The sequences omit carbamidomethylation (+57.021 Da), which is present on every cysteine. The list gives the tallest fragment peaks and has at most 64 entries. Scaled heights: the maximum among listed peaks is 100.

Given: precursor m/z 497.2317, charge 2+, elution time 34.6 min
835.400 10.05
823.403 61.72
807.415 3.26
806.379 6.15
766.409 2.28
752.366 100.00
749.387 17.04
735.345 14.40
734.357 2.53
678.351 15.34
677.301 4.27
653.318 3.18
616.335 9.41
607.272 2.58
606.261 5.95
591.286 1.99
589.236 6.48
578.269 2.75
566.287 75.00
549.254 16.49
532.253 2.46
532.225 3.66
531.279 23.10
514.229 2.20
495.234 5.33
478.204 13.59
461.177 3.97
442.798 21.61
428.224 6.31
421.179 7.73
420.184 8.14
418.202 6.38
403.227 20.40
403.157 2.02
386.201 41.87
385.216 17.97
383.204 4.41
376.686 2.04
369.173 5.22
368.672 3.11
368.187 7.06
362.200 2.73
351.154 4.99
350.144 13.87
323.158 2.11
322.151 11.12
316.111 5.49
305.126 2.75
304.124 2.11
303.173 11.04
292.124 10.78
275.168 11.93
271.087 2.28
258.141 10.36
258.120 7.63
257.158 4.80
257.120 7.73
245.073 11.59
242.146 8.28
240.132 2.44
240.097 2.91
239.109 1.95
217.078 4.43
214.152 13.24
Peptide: N(deam)EAFLDQR (0.70)
Measured neutral mass: 992.449 Da
Peak labels: {"217.08": "a2", "245.07": "b2", "303.17": "y2", "316.11": "b3", "418.20": "y3", "531.28": "y4", "678.35": "y5", "749.39": "y6"}

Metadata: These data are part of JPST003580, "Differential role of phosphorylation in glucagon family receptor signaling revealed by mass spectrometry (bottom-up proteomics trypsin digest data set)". The sample comes from Homo sapiens. Recorded for this sample: strain: FreeStyle 293-F; material: cells; treatment: vehicle (DMSO); time: 10 min. The proteins had been digested by trypsin.